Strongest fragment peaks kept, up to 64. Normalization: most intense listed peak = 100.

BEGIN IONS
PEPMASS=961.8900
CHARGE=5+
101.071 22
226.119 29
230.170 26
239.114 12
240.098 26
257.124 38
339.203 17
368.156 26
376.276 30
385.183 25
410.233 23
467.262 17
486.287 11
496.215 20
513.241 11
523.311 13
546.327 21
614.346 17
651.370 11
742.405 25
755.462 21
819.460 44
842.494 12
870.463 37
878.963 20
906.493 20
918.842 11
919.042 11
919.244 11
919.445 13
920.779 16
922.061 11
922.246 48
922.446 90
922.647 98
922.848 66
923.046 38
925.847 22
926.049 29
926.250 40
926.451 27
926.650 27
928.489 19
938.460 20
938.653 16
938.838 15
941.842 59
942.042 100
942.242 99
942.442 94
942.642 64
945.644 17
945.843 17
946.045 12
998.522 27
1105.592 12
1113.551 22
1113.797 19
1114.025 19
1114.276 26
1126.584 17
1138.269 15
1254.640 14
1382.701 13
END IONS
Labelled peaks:
- 819.46: y5
- 870.46: b5
- 376.28: y1
- 998.52: b6
- 230.17: cleaved tag
- 742.41: b4
- 410.23: y5++
- 101.07: imm(Q)
- 755.46: y5-CH4SO
- 878.96: y14++
- 906.49: y6
- 614.35: b3
- 1126.58: b7
- 1254.64: b8
- 523.31: y2
- 1382.70: b9
- 842.49: y6-CH4SO
- 1105.59: y8
- 651.37: y3
- 486.29: b2
Peptide call: [TMT6plex]-QQQQQQQQQQQQQQQQQTSQVQVPQLQGQAQSPAQM[Oxidation]K[TMT6plex] [strong]
Mods: a TMT 6/10/11-plex tag on the N-terminus, oxidation on M36 and a TMT 6/10/11-plex tag on K37
Formula: C191[13C]8H328N64[15N]2O70S
Monoisotopic mass: 4804.4065 Da
Mass error: +1.5 ppm
Intensity explained: 22%
Cleavages seen: 15 of 36
Taxon: Rattus norvegicus

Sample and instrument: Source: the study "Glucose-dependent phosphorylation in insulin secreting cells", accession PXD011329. organism=Rattus norvegicus. Sample details: strain: INS-1E; material: cell lysate; medium: Krebs-Ringer bicarbonate HEPES buffer; extract: TiO2 phosphopeptide-enriched; multiplexed conditions: high glucose 16.7 mM and low glucose 2.5 mM at 5, 30 and 60 min. Enzyme used for proteolysis: trypsin. Spectra from LTQ Orbitrap Elite.